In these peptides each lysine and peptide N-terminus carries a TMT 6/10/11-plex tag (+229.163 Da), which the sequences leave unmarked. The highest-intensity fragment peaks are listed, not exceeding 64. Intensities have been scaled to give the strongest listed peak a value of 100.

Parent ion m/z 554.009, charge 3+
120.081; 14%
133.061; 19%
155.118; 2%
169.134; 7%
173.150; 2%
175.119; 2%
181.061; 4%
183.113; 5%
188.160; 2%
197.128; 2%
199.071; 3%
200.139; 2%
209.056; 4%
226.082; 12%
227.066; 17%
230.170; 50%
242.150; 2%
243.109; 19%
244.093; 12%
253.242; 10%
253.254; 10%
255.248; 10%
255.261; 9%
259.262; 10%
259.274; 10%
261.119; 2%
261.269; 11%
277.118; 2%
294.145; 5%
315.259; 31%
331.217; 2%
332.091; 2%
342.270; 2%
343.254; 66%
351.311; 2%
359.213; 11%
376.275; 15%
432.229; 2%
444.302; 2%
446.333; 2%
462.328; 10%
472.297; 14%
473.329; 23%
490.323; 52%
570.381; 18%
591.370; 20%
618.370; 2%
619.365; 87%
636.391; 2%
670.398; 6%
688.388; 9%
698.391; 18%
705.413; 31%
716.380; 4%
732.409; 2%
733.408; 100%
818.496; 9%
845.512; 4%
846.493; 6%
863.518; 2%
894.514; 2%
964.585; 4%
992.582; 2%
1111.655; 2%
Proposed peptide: ELPEPVPVPPK
Match confidence: 0.90
Modifications: only the fixed ones; Chemical formula: C73[13C]8H132N14[15N]2O20; Calculated mass: 1659.0013 Da; Bond coverage: 7 of 10; Taxon: Pisum sativum; Observed mass: 1659.005 Da; Order not shown by the fragments: P3-E4, P5-V6, P7-V8
Peak annotations: 376.275: y1 +K | 473.329: y2 +P | 570.381: y3 +P | 359.213: b1 +E | 472.297: b2 +L | 698.391: b4 +PE | 894.514: b6 +PV | 331.217: a1 | 444.302: a2 | 670.398: a4 | 230.170: intact tag

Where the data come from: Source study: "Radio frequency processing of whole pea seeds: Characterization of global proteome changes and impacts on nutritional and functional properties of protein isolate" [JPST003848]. The origin of the sample is Lathyrus oleraceus subsp. oleraceus. Conditions of this sample: material: seed protein isolate. Digestion: trypsin. MS instrument: Q Exactive.